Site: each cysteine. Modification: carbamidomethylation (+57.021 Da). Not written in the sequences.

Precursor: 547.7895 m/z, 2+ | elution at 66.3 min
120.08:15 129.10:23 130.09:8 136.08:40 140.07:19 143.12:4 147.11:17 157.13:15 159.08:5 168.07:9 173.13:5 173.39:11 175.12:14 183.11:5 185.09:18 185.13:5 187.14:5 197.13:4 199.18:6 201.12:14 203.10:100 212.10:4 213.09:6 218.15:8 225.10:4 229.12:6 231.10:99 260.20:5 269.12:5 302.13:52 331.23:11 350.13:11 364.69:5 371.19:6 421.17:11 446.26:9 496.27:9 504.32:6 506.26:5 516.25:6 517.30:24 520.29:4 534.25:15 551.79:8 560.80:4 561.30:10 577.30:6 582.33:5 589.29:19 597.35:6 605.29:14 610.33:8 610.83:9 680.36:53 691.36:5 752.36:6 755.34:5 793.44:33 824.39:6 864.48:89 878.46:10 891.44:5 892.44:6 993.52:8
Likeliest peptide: TEALYADAIK (high)
Modifications: none
Formula: C49H79N11O17
Calculated mass: 1093.5655 Da
Share of listed intensity explained: 65%
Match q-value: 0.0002
Order not fixed by the main ion series: none
Ions assigned:
203.10: a2
231.10: b2
864.48: y8
680.36: y6
302.13: b3
136.08: imm(Y)
793.44: y7
517.30: y5
129.10: y1-H2O
147.11: y1
157.13: int AL-CO
331.23: y3
350.13: int YAD
421.17: int YADA
446.26: y4
130.09: y1-NH3
993.52: y9
213.09: b2-H2O
371.19: int ADAI
185.13: int AL
260.20: y2

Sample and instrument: Sample conditions: organism: human gut microbiota; material: fecal microbes (stool). The digesting enzyme was trypsin. These are HCD spectra acquired on Orbitrap Fusion.